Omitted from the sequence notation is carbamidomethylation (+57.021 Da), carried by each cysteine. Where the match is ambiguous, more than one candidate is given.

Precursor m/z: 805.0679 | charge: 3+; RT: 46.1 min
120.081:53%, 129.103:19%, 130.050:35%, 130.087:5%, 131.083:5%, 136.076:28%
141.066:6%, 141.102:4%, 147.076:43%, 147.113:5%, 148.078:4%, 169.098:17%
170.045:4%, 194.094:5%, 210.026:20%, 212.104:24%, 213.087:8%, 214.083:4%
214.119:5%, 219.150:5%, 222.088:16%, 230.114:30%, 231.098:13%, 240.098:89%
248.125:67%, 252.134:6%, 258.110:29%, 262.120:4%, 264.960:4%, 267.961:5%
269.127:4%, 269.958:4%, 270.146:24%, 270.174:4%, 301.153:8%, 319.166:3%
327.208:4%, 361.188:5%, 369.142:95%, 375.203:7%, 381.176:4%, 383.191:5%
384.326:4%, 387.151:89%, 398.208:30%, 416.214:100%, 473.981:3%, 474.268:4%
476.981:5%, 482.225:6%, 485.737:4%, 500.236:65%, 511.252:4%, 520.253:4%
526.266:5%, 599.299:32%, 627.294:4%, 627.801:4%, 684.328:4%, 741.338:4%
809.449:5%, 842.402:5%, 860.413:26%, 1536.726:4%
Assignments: y1 at 147.076, y2 at 248.125, y4 at 416.214, b3 at 258.110, b4 at 387.151, b5 at 500.236, b6 at 599.299, b8 at 860.413, y1-NH3 at 130.050, y2-NH3 at 231.098, y3-H2O at 301.153, y4-H2O at 398.208, y5-H2O at 526.266, y7-H2O at 684.328, b3-H2O at 240.098, b4-H2O at 369.142, b5-H2O at 482.225, b8-H2O at 842.402, a3 at 230.114, internal PA-CO at 141.102, internal PA at 169.098, internal VN at 214.119, internal PAT-H2O at 252.134, internal NF at 262.120, internal PAT at 270.146, internal VNF at 361.188, internal NFL at 375.203, internal LVNF at 474.268, internal FLSY at 511.252, Imm-F at 120.081, Imm-Y at 136.076, y1 isotope at 148.078
Shortlist:
#1 [Formyl]-AGTELVNFLSYFVELGTQPATQ | 40%

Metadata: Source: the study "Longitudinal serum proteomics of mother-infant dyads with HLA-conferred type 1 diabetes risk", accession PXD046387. organism=Homo sapiens. The sample: material: serum; clinical group: HLA-conferred type 1 diabetes risk. Proteins were proteolysed with trypsin. Peptides were fragmented with HCD and the spectra were recorded on Q Exactive HF.